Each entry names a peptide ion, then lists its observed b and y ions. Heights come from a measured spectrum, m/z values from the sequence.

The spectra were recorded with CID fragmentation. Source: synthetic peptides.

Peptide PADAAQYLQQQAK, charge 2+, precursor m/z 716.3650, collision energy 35
mz 218.150 intensity 2 y2
mz 284.124 intensity 31 b3
mz 346.208 intensity 10 y3
mz 355.161 intensity 20 b4
mz 426.198 intensity 23 b5
mz 439.740 intensity 1 y7 2+
mz 474.267 intensity 28 y4
mz 554.257 intensity 34 b6
mz 574.807 intensity 2 y10 2+
mz 602.326 intensity 54 y5
mz 632.320 intensity 3 y11 2+
mz 667.839 intensity 1 y12 2+
mz 830.404 intensity 26 b8
mz 878.473 intensity 100 y7
mz 958.463 intensity 24 b9
mz 1006.532 intensity 77 y8
mz 1077.569 intensity 48 y9
mz 1086.521 intensity 15 b10
mz 1148.606 intensity 19 y10
mz 1214.580 intensity 16 b11
mz 1263.633 intensity 27 y11
mz 1285.617 intensity 19 b12
mz 1334.670 intensity 4 y12

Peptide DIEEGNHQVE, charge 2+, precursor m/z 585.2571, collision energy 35
mz 229.118 intensity 13 b2
mz 247.129 intensity 5 y2
mz 358.161 intensity 11 b3
mz 375.187 intensity 3 y3
mz 398.167 intensity 1 b7 2+
mz 406.680 intensity 1 y7 2+
mz 462.196 intensity 15 b8 2+
mz 471.202 intensity 30 y8 2+
mz 487.203 intensity 10 b4
mz 512.246 intensity 100 y4
mz 527.744 intensity 3 y9 2+
mz 544.225 intensity 2 b5
mz 626.289 intensity 4 y5
mz 658.268 intensity 3 b6
mz 683.311 intensity 23 y6
mz 795.327 intensity 7 b7
mz 812.353 intensity 28 y7
mz 923.385 intensity 20 b8
mz 941.396 intensity 33 y8
mz 1022.454 intensity 73 b9

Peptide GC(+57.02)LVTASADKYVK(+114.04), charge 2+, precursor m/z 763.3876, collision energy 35
mz 218.059 intensity 1 b2
mz 261.156 intensity 44 y1
mz 331.143 intensity 12 b3
mz 360.224 intensity 16 y2
mz 419.227 intensity 2 y6 2+
mz 430.212 intensity 8 b4
mz 462.743 intensity 3 y7 2+
mz 498.261 intensity 3 y8 2+
mz 502.247 intensity 2 b10 2+
mz 523.287 intensity 14 y3
mz 531.260 intensity 7 b5
mz 548.785 intensity 2 y9 2+
mz 583.779 intensity 13 b11 2+
mz 598.320 intensity 8 y10 2+
mz 602.297 intensity 11 b6
mz 633.313 intensity 6 b12 2+
mz 651.382 intensity 14 y4
mz 654.862 intensity 10 y11 2+
mz 689.329 intensity 10 b7
mz 734.877 intensity 38 y12 2+
mz 837.446 intensity 23 y6
mz 875.393 intensity 8 b9
mz 924.479 intensity 44 y7
mz 995.516 intensity 23 y8
mz 1003.488 intensity 10 b10
mz 1096.563 intensity 44 y9
mz 1166.551 intensity 23 b11
mz 1195.632 intensity 11 y10
mz 1265.620 intensity 100 b12
mz 1308.716 intensity 2 y11

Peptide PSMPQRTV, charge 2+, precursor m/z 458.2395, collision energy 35
mz 185.092 intensity 12 b2
mz 219.134 intensity 1 y2
mz 300.677 intensity 4 y5 2+
mz 316.133 intensity 13 b3
mz 349.176 intensity 3 b6 2+
mz 366.197 intensity 15 y6 2+
mz 375.235 intensity 3 y3
mz 399.700 intensity 7 b7 2+
mz 413.185 intensity 1 b4
mz 503.294 intensity 2 y4
mz 600.346 intensity 100 y5
mz 697.345 intensity 1 b6
mz 731.387 intensity 23 y6
mz 798.393 intensity 1 b7
mz 818.419 intensity 12 y7

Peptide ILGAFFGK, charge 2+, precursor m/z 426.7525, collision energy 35
mz 227.175 intensity 49 b2
mz 284.197 intensity 2 b3
mz 351.203 intensity 1 y3
mz 355.234 intensity 2 b4
mz 370.211 intensity 1 y7 2+
mz 498.271 intensity 5 y4
mz 569.308 intensity 2 y5
mz 626.330 intensity 100 y6
mz 739.414 intensity 12 y7

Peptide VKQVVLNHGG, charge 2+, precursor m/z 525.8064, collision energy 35
mz 228.171 intensity 36 b2
mz 270.120 intensity 13 y3
mz 298.661 intensity 4 y6 2+
mz 356.229 intensity 33 b3
mz 384.163 intensity 42 y4
mz 391.250 intensity 2 b7 2+
mz 412.225 intensity 16 y8 2+
mz 455.298 intensity 30 b4
mz 459.780 intensity 47 b8 2+
mz 476.272 intensity 40 y9 2+
mz 488.290 intensity 12 b9 2+
mz 497.247 intensity 55 y5
mz 554.366 intensity 27 b5
mz 596.315 intensity 67 y6
mz 667.450 intensity 26 b6
mz 695.383 intensity 72 y7
mz 781.493 intensity 8 b7
mz 823.442 intensity 100 y8
mz 918.552 intensity 3 b8

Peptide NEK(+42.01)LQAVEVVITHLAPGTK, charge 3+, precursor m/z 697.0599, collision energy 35
mz 244.093 intensity 4 b2
mz 362.211 intensity 1 y7 2+
mz 402.235 intensity 17 y4
mz 412.735 intensity 2 y8 2+
mz 414.198 intensity 29 b3
mz 469.277 intensity 3 y9 2+
mz 473.272 intensity 6 y5
mz 477.748 intensity 2 b8 2+
mz 518.811 intensity 2 y10 2+
mz 527.282 intensity 13 b4
mz 568.345 intensity 4 y11 2+
mz 576.817 intensity 2 b10 2+
mz 586.356 intensity 3 y6
mz 632.867 intensity 9 y12 2+
mz 655.341 intensity 3 b5
mz 682.401 intensity 17 y13 2+
mz 683.882 intensity 1 b12 2+
mz 717.919 intensity 23 y14 2+
mz 723.415 intensity 7 y7
mz 726.378 intensity 3 b6
mz 752.412 intensity 2 b13 2+
mz 781.949 intensity 55 y15 2+
mz 808.954 intensity 3 b14 2+
mz 824.462 intensity 6 y8
mz 825.446 intensity 3 b7
mz 838.491 intensity 84 y16 2+
mz 844.473 intensity 5 b15 2+
mz 923.543 intensity 100 y17 2+
mz 937.547 intensity 6 y9
mz 954.489 intensity 2 b8
mz 972.033 intensity 2 b18 2+
mz 988.065 intensity 1 y18 2+
mz 1036.615 intensity 4 y10
mz 1053.557 intensity 2 b9
mz 1135.683 intensity 2 y11
mz 1152.626 intensity 1 b10
mz 1264.726 intensity 2 y12

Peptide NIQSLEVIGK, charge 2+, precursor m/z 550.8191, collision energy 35
mz 204.134 intensity 11 y2
mz 228.134 intensity 21 b2
mz 317.218 intensity 9 y3
mz 356.193 intensity 12 b3
mz 416.287 intensity 7 y4
mz 437.256 intensity 7 y8 2+
mz 443.225 intensity 4 b4
mz 493.798 intensity 9 y9 2+
mz 545.329 intensity 5 y5
mz 658.413 intensity 8 y6
mz 685.352 intensity 4 b6
mz 745.445 intensity 40 y7
mz 784.420 intensity 6 b7
mz 873.504 intensity 100 y8
mz 897.504 intensity 18 b8
mz 954.525 intensity 1 b9

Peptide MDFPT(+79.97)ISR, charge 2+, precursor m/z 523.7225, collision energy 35
mz 175.119 intensity 8 y1
mz 247.075 intensity 45 b2
mz 262.151 intensity 19 y2
mz 278.628 intensity 4 y4 2+
mz 327.155 intensity 6 y5 2+
mz 375.235 intensity 12 y3
mz 394.143 intensity 52 b3
mz 400.689 intensity 68 y6 2+
mz 458.202 intensity 8 y7 2+
mz 491.196 intensity 17 b4
mz 556.249 intensity 17 y4
mz 653.302 intensity 100 y5
mz 672.210 intensity 1 b5
mz 785.294 intensity 12 b6
mz 800.370 intensity 41 y6
mz 872.326 intensity 1 b7
mz 915.397 intensity 16 y7

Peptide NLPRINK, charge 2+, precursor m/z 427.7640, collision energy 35
mz 147.113 intensity 2 y1
mz 228.134 intensity 14 b2
mz 314.200 intensity 16 y5 2+
mz 370.742 intensity 6 y6 2+
mz 374.240 intensity 1 y3
mz 481.288 intensity 2 b4
mz 594.372 intensity 2 b5
mz 627.394 intensity 100 y5
mz 708.415 intensity 6 b6

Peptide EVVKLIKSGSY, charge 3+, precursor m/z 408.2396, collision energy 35
mz 182.081 intensity 43 y1
mz 228.644 intensity 2 b4 2+
mz 269.113 intensity 5 y2
mz 327.676 intensity 6 y6 2+
mz 341.729 intensity 17 b6 2+
mz 384.219 intensity 5 y7 2+
mz 413.167 intensity 5 y4
mz 448.266 intensity 37 y8 2+
mz 449.292 intensity 15 b8 2+
mz 497.800 intensity 22 y9 2+
mz 521.319 intensity 2 b10 2+
mz 541.262 intensity 100 y5
mz 654.346 intensity 11 y6
mz 895.525 intensity 5 y8

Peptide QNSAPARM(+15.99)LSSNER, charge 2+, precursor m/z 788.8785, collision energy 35
mz 580.280 intensity 33 b11 2+
mz 588.793 intensity 33 y10 2+
mz 592.269 intensity 33 y5
mz 667.828 intensity 33 y12 2+
mz 705.353 intensity 33 y6
mz 724.849 intensity 67 y13 2+
mz 725.369 intensity 67 b7
mz 1159.552 intensity 100 b11
mz 1402.638 intensity 100 b13

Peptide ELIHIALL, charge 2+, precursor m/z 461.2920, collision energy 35
mz 132.102 intensity 24 y1
mz 243.134 intensity 6 b2
mz 245.186 intensity 91 y2
mz 316.223 intensity 6 y3
mz 395.745 intensity 32 b7 2+
mz 396.771 intensity 12 y7 2+
mz 429.307 intensity 12 y4
mz 493.277 intensity 6 b4
mz 566.366 intensity 15 y5
mz 606.361 intensity 6 b5
mz 677.398 intensity 44 b6
mz 679.450 intensity 18 y6
mz 790.482 intensity 100 b7

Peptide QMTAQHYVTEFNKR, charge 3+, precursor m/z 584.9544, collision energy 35
mz 397.711 intensity 11 y6 2+
mz 528.777 intensity 22 y8 2+
mz 564.325 intensity 33 y4
mz 597.307 intensity 56 y9 2+
mz 661.336 intensity 44 y10 2+
mz 697.309 intensity 33 b6
mz 747.378 intensity 100 y12 2+
mz 794.416 intensity 33 y6
mz 893.484 intensity 11 y7